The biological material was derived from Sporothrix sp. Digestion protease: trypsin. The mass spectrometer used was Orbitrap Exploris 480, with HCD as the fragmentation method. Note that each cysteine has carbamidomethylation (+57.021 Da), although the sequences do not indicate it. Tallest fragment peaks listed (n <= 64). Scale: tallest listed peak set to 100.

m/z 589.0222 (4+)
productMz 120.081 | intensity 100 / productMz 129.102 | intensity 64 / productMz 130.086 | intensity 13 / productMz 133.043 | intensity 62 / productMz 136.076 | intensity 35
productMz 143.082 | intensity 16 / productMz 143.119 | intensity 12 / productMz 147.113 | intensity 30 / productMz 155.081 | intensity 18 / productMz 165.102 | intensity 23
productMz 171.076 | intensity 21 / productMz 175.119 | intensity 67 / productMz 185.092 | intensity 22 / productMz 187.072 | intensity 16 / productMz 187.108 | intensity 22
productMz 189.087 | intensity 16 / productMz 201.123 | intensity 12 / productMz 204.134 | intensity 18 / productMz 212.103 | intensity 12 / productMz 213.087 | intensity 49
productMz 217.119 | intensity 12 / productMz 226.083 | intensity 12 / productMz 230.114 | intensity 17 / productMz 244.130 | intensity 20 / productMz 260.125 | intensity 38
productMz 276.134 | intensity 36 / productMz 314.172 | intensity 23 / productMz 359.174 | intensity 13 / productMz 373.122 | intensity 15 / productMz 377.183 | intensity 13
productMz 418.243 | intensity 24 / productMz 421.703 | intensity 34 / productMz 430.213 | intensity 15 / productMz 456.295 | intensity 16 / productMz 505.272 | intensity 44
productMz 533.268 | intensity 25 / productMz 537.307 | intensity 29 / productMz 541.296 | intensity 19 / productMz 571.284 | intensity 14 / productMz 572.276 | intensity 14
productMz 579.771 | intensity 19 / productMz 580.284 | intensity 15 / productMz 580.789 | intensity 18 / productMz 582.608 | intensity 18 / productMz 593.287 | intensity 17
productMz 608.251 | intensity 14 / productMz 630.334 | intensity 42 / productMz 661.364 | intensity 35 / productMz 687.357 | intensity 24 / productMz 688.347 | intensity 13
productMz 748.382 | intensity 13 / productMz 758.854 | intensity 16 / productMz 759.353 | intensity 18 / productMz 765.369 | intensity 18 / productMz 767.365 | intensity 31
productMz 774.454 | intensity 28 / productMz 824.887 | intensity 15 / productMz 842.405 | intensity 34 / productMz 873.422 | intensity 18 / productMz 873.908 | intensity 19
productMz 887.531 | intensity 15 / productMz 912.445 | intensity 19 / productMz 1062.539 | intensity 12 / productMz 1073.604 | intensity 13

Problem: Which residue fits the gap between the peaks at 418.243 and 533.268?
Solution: The observed gap, 115.025, agrees with the residue mass of aspartate (D), 115.027.

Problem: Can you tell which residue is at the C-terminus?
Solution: R = arginine.

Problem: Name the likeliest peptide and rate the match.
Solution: {"FQTACPDCNGEGEIIKDKDR": 0.99}

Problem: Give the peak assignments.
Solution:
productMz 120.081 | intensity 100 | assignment imm(F) / productMz 129.102 | intensity 64 | assignment unassigned / productMz 130.086 | intensity 13 | assignment unassigned / productMz 133.043 | intensity 62 | assignment imm(C(cam)) / productMz 136.076 | intensity 35 | assignment unassigned
productMz 143.082 | intensity 16 | assignment unassigned / productMz 143.119 | intensity 12 | assignment unassigned / productMz 147.113 | intensity 30 | assignment unassigned / productMz 155.081 | intensity 18 | assignment unassigned / productMz 165.102 | intensity 23 | assignment unassigned
productMz 171.076 | intensity 21 | assignment unassigned / productMz 175.119 | intensity 67 | assignment y1 / productMz 185.092 | intensity 22 | assignment unassigned / productMz 187.072 | intensity 16 | assignment unassigned / productMz 187.108 | intensity 22 | assignment unassigned
productMz 189.087 | intensity 16 | assignment unassigned / productMz 201.123 | intensity 12 | assignment unassigned / productMz 204.134 | intensity 18 | assignment unassigned / productMz 212.103 | intensity 12 | assignment unassigned / productMz 213.087 | intensity 49 | assignment unassigned
productMz 217.119 | intensity 12 | assignment unassigned / productMz 226.083 | intensity 12 | assignment unassigned / productMz 230.114 | intensity 17 | assignment unassigned / productMz 244.130 | intensity 20 | assignment unassigned / productMz 260.125 | intensity 38 | assignment unassigned
productMz 276.134 | intensity 36 | assignment b2 / productMz 314.172 | intensity 23 | assignment unassigned / productMz 359.174 | intensity 13 | assignment b3-H2O / productMz 373.122 | intensity 15 | assignment unassigned / productMz 377.183 | intensity 13 | assignment b3
productMz 418.243 | intensity 24 | assignment y3 / productMz 421.703 | intensity 34 | assignment unassigned / productMz 430.213 | intensity 15 | assignment b4-H2O / productMz 456.295 | intensity 16 | assignment unassigned / productMz 505.272 | intensity 44 | assignment unassigned
productMz 533.268 | intensity 25 | assignment y4 / productMz 537.307 | intensity 29 | assignment y9 2+ / productMz 541.296 | intensity 19 | assignment unassigned / productMz 571.284 | intensity 14 | assignment unassigned / productMz 572.276 | intensity 14 | assignment unassigned
productMz 579.771 | intensity 19 | assignment unassigned / productMz 580.284 | intensity 15 | assignment unassigned / productMz 580.789 | intensity 18 | assignment unassigned / productMz 582.608 | intensity 18 | assignment y15 3+ / productMz 593.287 | intensity 17 | assignment unassigned
productMz 608.251 | intensity 14 | assignment b5 / productMz 630.334 | intensity 42 | assignment y11 2+ / productMz 661.364 | intensity 35 | assignment y5 / productMz 687.357 | intensity 24 | assignment y12 2+ / productMz 688.347 | intensity 13 | assignment unassigned
productMz 748.382 | intensity 13 | assignment unassigned / productMz 758.854 | intensity 16 | assignment y13-NH3 2+ / productMz 759.353 | intensity 18 | assignment y13-NH3 2+ isotope / productMz 765.369 | intensity 18 | assignment unassigned / productMz 767.365 | intensity 31 | assignment y13 2+
productMz 774.454 | intensity 28 | assignment y6 / productMz 824.887 | intensity 15 | assignment y14 2+ / productMz 842.405 | intensity 34 | assignment unassigned / productMz 873.422 | intensity 18 | assignment y15 2+ / productMz 873.908 | intensity 19 | assignment unassigned
productMz 887.531 | intensity 15 | assignment y7 / productMz 912.445 | intensity 19 | assignment unassigned / productMz 1062.539 | intensity 12 | assignment unassigned / productMz 1073.604 | intensity 13 | assignment y9

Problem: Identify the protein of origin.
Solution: Type I HSP40 co-chaperone (YDJ1, A0ABP0BDP4, Sporothrix eucalyptigena), residues 189 to 208; it is shared, with other genes numbering 1.

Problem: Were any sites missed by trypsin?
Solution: The count is 2, after K16 and K18.